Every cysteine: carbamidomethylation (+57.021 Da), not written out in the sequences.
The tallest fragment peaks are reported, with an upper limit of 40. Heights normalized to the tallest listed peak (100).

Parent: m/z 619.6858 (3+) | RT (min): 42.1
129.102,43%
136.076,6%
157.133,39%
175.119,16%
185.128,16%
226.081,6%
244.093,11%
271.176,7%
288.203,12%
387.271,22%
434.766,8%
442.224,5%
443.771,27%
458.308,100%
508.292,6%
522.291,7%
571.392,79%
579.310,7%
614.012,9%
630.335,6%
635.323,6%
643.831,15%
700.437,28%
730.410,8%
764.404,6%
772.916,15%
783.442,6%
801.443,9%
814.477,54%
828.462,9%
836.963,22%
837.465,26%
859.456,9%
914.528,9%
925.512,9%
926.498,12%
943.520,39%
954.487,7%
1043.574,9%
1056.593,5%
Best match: ALKGKESSIENEIAVLR
Conf.: 0.99
Runners-up: nothing close
Explained intensity: 81%; Bonds covered: 11 of 16; Organism: Homo sapiens; Measured neutral mass: 1856.036 Da; Order not shown by the fragments: A1-L2, G4-S8
Marked peaks: 175.119: y1, 288.203: y2, 387.271: y3, 458.308: y4, 571.392: y5, 700.437: y6, 814.477: y7, 943.520: y8, 772.916: y14++, 836.963: y15++, 185.128: b2, 801.443: b8, 914.528: b9, 1043.574: b10, 522.291: b10++, 579.310: b11++, 643.831: b12++, 271.176: y2-NH3, 925.512: y8-H2O, 926.498: y8-NH3, 764.404: y14-NH3++, 783.442: b8-H2O, 635.323: b12-NH3++, 157.133: a2, 614.012: precursor-NH3+++, 226.081: int EN-H2O, 244.093: int EN, 837.465: y15++ 13C

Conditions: The biological material was derived from Homo sapiens. Digestion: trypsin. The experiment used HCD for fragmentation.